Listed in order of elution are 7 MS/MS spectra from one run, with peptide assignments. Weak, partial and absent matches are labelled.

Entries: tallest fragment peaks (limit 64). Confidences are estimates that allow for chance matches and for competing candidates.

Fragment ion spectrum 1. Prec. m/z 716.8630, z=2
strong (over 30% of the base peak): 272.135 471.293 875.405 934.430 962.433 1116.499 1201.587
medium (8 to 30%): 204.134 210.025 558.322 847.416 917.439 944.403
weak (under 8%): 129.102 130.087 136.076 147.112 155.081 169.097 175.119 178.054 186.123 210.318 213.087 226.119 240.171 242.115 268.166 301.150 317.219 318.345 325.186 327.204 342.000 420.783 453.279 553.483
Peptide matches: {"RN(deam)GTGPAGYSPGIGK": 0.90}
What each peak is: 147.112 = y1; 204.134 = y2; 317.219 = y3; 471.293 = y5; 558.322 = y6; 272.135 = b2; 875.405 = b9; 962.433 = b10; 1116.499 = b12; 129.102 = y1-H2O; 130.087 = y1-NH3; 186.123 = y2-H2O; 155.081 = internal GP; 169.097 = internal PA; 226.119 = internal GPA; 242.115 = internal SPG; 268.166 = internal PGI; 325.186 = internal PGIG; 136.076 = Y immonium

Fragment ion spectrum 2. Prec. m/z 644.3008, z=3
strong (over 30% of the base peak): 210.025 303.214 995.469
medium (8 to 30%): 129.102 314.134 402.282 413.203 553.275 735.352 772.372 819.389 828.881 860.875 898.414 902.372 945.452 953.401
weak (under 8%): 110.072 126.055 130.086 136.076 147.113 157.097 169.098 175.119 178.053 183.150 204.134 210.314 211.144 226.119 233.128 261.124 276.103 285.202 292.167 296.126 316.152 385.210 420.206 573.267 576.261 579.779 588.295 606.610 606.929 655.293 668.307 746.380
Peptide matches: {"LPPSEVYKDSM(ox)DC(triox)VRK": 0.40}
What each peak is: 147.113 = y1; 303.214 = y2; 402.282 = y3; 553.275 = y4; 668.307 = y5; 902.372 = y7; 860.875 = y14²⁺; 606.610 = y15³⁺; 211.144 = b2; 129.102 = y1-H2O; 130.086 = y1-NH3; 285.202 = y2-H2O; 953.401 = y8-CH4SO; 828.881 = y14-CH4SO²⁺; 183.150 = a2; 296.126 = internal PSE-H2O; 314.134 = internal PSE; 316.152 = internal SEV; 413.203 = internal PSEV; 136.076 = Y immonium

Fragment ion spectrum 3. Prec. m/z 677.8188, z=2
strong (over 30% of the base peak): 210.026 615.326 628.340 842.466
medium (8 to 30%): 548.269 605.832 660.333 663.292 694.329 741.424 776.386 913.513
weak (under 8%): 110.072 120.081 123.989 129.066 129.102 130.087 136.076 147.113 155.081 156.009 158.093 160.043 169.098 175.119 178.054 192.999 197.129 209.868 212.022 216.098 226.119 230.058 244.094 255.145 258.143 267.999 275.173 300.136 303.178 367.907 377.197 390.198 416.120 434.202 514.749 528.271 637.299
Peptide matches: {"AGSFTNLDGTDQK via the M+1 peak": 0.99}
What each peak is: 147.113 = y1; 275.173 = y2; 390.198 = y3; 548.269 = y5; 663.292 = y6; 776.386 = y7; 129.066 = b2; 216.098 = b3; 129.102 = y1-H2O; 130.087 = y1-NH3; 258.143 = y2-NH3; 120.081 = F immonium

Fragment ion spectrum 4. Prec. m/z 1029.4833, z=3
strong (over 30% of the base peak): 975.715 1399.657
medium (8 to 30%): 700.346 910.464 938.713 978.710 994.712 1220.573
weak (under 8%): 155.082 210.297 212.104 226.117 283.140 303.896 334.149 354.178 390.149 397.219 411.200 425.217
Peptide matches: unidentified

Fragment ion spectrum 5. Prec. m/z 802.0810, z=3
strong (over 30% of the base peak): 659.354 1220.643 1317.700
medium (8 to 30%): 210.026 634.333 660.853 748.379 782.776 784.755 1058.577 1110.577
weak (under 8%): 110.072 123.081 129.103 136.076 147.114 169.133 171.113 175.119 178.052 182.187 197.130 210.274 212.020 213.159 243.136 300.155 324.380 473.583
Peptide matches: {"IGEVAQRM(ox)NAPPVYLNPFTNR via the M+1 peak": 0.90}
What each peak is: 175.119 = y1; 634.333 = y5; 748.379 = y6; 1220.643 = y10; 1317.700 = y11; 659.354 = y11²⁺; 171.113 = b2; 300.155 = b3; 169.133 = internal PV-CO; 197.130 = internal PV; 136.076 = Y immonium

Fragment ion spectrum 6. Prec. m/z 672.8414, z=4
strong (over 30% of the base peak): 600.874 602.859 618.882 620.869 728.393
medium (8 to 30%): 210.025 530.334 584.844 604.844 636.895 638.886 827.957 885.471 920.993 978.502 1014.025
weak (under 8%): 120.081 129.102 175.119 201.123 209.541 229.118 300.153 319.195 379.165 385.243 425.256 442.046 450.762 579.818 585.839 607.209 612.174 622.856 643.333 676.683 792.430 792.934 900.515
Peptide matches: {"VETTTEADADAKAVQAADAGRAWLAR via the M+1 peak": 0.90}
What each peak is: 175.119 = y1; 900.515 = y8; 450.762 = y8²⁺; 643.333 = y12²⁺; 728.393 = y14²⁺; 792.430 = y15²⁺; 827.957 = y16²⁺; 885.471 = y17²⁺; 920.993 = y18²⁺; 978.502 = y19²⁺; 1014.025 = y20²⁺; 229.118 = b2; 201.123 = a2; 792.934 = y15²⁺ iso1

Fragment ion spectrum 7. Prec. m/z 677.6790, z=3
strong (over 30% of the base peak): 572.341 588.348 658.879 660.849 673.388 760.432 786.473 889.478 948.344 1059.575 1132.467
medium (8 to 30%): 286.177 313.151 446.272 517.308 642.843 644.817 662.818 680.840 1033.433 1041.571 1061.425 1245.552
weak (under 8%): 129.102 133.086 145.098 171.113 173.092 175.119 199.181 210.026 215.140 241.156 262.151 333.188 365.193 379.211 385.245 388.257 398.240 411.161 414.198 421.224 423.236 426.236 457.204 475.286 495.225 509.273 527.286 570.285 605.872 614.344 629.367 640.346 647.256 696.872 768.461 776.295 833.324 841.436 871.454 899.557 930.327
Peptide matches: {"DGW(diox)FHTGDIAILTPSGAIK": 0.80}
What each peak is: 388.257 = y4; 475.286 = y5; 572.341 = y6; 673.388 = y7; 786.473 = y8; 899.557 = y9; 776.295 = b6; 833.324 = b7; 948.344 = b8; 1061.425 = b9; 1132.467 = b10; 1245.552 = b11; 129.102 = y1-H2O; 768.461 = y8-H2O; 930.327 = b8-H2O; 1033.433 = a9; 313.151 = internal PSGA; 411.161 = internal HTGD; 426.236 = internal PSGAI

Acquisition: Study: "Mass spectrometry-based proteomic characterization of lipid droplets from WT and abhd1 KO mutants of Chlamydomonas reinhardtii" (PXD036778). Sample: Chlamydomonas reinhardtii. Recorded for this sample: material: isolated lipid droplets; treatment: nitrogen starvation; genotype: wild type. Proteolysis was carried out with trypsin. These spectra were measured on Q Exactive HF.